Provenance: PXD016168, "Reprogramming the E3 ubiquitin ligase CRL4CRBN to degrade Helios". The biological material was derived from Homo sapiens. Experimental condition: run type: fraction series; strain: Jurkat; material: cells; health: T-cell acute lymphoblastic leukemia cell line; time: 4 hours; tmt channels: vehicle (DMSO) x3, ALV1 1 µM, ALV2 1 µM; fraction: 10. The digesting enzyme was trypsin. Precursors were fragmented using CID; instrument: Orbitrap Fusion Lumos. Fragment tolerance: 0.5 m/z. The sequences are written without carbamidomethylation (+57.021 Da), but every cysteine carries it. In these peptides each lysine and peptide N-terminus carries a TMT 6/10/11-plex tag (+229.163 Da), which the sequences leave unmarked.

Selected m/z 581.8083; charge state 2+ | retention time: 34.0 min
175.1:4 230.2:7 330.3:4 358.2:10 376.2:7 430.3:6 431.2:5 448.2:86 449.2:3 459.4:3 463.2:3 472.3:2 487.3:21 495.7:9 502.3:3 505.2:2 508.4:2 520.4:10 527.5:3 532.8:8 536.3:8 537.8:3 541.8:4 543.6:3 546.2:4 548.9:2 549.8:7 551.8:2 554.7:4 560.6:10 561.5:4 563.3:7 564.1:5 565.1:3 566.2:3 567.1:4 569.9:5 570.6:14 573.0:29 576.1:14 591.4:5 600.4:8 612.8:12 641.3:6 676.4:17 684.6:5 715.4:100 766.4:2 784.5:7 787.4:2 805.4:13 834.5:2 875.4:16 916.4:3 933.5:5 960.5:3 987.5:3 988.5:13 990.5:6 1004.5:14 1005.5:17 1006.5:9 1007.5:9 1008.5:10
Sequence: QELDCLR
Confidence in the match: 0.99
Lower-ranked matches: none found
Molecular formula: C45[13C]4H84N13[15N]O16S
Error: +0.5 ppm
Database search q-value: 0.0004
Protein: Centromere protein F (CENPF, P49454)
Precursor neutral mass: 1161.602 Da
Order not shown by the fragments: none
Ions assigned: y1 = 175.1, a1 = 330.3, b1 = 358.2, y3-18 = 430.3, y3 = 448.2, y3+i = 449.2, a2 = 459.4, b2 = 487.3, y4-17 = 546.2, y4 = 563.3, precursor-18^2 = 573.0, b3 = 600.4, y5 = 676.4, b4 = 715.4, y6-18 = 787.4, y6 = 805.4, b5 = 875.4, b6 = 988.5